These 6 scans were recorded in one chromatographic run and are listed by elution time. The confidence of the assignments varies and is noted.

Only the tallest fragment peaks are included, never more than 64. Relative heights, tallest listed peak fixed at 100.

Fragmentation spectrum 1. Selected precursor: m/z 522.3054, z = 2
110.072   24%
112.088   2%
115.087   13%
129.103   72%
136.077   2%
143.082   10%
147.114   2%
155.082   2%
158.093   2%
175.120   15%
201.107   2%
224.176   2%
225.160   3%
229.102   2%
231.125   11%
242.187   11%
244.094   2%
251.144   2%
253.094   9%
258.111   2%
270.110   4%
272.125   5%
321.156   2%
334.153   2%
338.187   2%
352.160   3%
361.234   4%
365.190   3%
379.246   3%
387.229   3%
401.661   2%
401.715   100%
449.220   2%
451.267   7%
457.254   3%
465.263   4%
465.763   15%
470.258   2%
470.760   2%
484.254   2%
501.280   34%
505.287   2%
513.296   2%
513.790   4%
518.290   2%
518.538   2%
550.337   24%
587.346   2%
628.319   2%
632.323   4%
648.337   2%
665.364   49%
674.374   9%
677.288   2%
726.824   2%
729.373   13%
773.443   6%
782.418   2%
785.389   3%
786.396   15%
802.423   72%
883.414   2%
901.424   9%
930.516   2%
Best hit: LKHDVLYR, probability 99%
Modified residues: none
Share of listed intensity explained: 58%
Protein match: DNA-directed RNA polymerase subunit beta (rpoB, A0A1M6LZP6)
Assignments: H immonium 110.07 | R-NH3 immonium 112.09 | Y immonium 136.08 | y1-NH3 158.09 | y1 175.12 | b2-H2O 224.18 | b2-NH3 225.16 | b2 242.19 | int HD 253.09 | y2-NH3 321.16 | y2 338.19 | int HDV 352.16 | b3-H2O 361.23 | b3 379.25 | y6++ 401.72 | y3 451.27 | y7-NH3++ 457.25 | y7++ 465.76 | parent-H2O++ 513.30 | parent-NH3++ 513.79 | y4 550.34 | y5-NH3 648.34 | y5 665.36 | y6 802.42 | y7 930.52

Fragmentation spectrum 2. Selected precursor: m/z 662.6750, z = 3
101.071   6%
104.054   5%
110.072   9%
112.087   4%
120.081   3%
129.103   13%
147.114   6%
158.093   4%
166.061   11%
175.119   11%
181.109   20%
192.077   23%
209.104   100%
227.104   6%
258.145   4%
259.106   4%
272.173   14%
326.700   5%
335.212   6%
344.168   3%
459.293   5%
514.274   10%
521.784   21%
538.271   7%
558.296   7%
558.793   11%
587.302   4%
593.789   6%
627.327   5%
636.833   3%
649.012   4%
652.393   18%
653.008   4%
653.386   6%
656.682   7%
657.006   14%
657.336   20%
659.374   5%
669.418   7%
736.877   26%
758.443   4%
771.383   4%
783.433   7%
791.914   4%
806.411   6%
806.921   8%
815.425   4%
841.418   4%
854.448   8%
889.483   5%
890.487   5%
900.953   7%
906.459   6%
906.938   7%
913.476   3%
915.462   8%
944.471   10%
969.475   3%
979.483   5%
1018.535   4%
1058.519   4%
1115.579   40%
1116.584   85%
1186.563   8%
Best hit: SGGGVRPGFEGGQMPLQRR, probability 90%
Modified residues: none
Share of listed intensity explained: 32%
Assignments: Q immonium 101.07 | M immonium 104.05 | R-NH3 immonium 112.09 | F immonium 120.08 | y1-NH3 158.09 | y1 175.12 | b4 259.11 | y5-NH3++ 326.70 | y5++ 335.21 | b6 514.27 | y9++ 521.78 | b13++ 593.79 | y5-NH3 652.39 | parent-H2O+++ 656.68 | parent-NH3+++ 657.01 | parent-NH3+++ 13C 657.34 | y5 669.42 | y13++ 736.88 | y6-NH3 783.43 | y14-NH3++ 806.41 | b9 815.43 | b18++ 906.46 | b10 944.47 | b12 1058.52 | b13 1186.56

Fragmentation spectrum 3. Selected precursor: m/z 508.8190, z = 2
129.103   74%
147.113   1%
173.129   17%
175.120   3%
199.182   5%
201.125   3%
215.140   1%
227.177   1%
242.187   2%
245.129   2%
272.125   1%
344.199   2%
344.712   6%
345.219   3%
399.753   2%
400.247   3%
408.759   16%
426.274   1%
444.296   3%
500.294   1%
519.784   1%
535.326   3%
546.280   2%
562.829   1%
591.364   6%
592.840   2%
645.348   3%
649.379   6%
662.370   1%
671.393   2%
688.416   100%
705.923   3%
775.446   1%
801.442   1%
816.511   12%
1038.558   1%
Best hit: SIKPFVIGR, probability 99%
Modified residues: none
Share of listed intensity explained: 61%
Assignments: a2 173.13 | y1 175.12 | b2 201.13 | int IK 242.19 | int PF 245.13 | int PFV 344.20 | y6++ 344.71 | y7-NH3++ 400.25 | y7++ 408.76 | b4 426.27 | y4 444.30 | y5 591.36 | y6-NH3 671.39 | y6 688.42 | y7 816.51

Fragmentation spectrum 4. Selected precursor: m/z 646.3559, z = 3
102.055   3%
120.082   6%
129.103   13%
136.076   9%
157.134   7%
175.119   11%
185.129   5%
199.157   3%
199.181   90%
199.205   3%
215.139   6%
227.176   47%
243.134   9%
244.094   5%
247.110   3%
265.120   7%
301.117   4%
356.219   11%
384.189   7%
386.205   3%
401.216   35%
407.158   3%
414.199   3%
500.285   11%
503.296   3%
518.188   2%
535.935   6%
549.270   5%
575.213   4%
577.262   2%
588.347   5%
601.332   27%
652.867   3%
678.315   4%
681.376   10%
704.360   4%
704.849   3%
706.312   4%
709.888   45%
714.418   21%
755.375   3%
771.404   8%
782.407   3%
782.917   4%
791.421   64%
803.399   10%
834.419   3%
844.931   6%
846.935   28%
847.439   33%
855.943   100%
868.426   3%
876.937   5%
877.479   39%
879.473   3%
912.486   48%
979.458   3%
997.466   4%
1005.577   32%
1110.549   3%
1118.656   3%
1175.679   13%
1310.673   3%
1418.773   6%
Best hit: ILEYGGEGIKYLTVPER, probability 99%
Modified residues: none
Share of listed intensity explained: 84%
Assignments: E immonium 102.06 | Y immonium 136.08 | y1 175.12 | a2 199.18 | int LT 215.14 | b2 227.18 | int LE 243.13 | int GGE 244.09 | int GGEG 301.12 | b3 356.22 | y3-NH3 384.19 | y3 401.22 | int EYGG 407.16 | y4 500.29 | y8++ 503.30 | y10++ 588.35 | y5 601.33 | y11++ 652.87 | y12++ 681.38 | y13++ 709.89 | y6 714.42 | y14-H2O++ 782.41 | y14++ 791.42 | y15-H2O++ 846.94 | y15-H2O++ 13C 847.44 | y15++ 855.94 | y7 877.48 | y16++ 912.49 | y8 1005.58 | y9 1118.66 | y10 1175.68 | y13 1418.77

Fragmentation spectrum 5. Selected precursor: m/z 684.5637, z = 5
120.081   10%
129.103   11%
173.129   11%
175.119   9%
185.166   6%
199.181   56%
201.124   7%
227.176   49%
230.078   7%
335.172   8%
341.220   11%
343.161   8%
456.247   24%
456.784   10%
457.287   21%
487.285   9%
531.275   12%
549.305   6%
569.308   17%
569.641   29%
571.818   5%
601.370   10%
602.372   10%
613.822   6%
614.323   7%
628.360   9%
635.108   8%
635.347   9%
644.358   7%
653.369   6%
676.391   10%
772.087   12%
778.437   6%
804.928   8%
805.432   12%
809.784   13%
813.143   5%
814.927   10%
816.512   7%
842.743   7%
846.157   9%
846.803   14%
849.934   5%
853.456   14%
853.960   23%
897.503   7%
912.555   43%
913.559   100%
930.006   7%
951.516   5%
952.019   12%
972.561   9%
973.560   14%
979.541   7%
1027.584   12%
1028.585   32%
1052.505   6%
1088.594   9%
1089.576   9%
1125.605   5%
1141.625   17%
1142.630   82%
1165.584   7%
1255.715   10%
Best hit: MQEKQYLMIPGPTPVPPSVVAAMSRPMIGHR, probability 60%; alternatively none of these, probability 40%
Assignments: y1 175.12 | y16+++ 569.31 | y16+++ 13C 569.64 | y11++ 613.82 | y11++ 13C 614.32 | y15++ 804.93 | y15++ 13C 805.43 | y16++ 853.46 | y16++ 13C 853.96 | y18++ 951.52 | b8 1052.51 | b9 1165.58
Probable second peptide in the scan: ILNDPTLELLAR/2 at m/z 684.40, with b2 227.18 | b3 341.22 | b4 456.25 | y5 601.37 | y8 912.56 | y9 1027.58 | y10 1141.63

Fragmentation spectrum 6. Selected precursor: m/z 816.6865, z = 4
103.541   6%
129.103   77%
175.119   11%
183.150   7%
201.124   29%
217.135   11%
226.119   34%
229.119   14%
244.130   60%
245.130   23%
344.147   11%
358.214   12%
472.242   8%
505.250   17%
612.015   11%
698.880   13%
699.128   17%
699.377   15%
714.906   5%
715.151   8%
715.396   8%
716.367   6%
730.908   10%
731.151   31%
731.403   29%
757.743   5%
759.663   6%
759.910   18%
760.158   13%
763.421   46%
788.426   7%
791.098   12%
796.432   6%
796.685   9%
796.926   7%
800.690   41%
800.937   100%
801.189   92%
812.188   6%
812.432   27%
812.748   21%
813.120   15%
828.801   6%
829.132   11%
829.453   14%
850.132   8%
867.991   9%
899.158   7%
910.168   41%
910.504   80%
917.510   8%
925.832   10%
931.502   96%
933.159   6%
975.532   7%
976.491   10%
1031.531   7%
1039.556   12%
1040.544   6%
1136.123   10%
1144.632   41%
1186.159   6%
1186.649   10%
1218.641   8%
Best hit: DIDKPFLM[Oxidation]PIEDVFSITGRGTVVTGRVER, probability 90%
Modified residues: oxidation on M8
Share of listed intensity explained: 52%
Protein match: Elongation factor Tu (tuf, A0A1M6M036)
Assignments: y1 175.12 | a2 201.12 | b2 229.12 | b3 344.15 | int PFL 358.21 | b4 472.24 | int PFLM[Oxidation] 505.25 | y17+++ 612.02 | b6 716.37 | y27++++ 759.66 | y27++++ 13C 759.91 | y27++++ 13C2 760.16 | y21+++ 763.42 | parent-CH4SO++++ 800.69 | parent-CH4SO++++ 13C 800.94 | parent-CH4SO++++ 13C2 801.19 | parent-H2O++++ 812.19 | y22+++ 812.43 | b7 829.45 | y23+++ 850.13 | y16++ 867.99 | y24+++ 899.16 | y17++ 917.51 | y25+++ 931.50 | b8 976.49 | y19++ 1039.56 | y21-NH3++ 1136.12 | y21++ 1144.63

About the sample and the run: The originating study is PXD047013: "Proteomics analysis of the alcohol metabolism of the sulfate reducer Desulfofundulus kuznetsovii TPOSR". Source species: Desulfofundulus sp. TPOSR. Experimental condition: strain: TPOSR (DSM 110707); genome: GCF_011393055.1; material: cells; treatment: lactate (20 mM) as electron donor; time: mid-exponential phase. Proteins were digested with trypsin. Data were collected with HCD fragmentation on Orbitrap Exploris 480.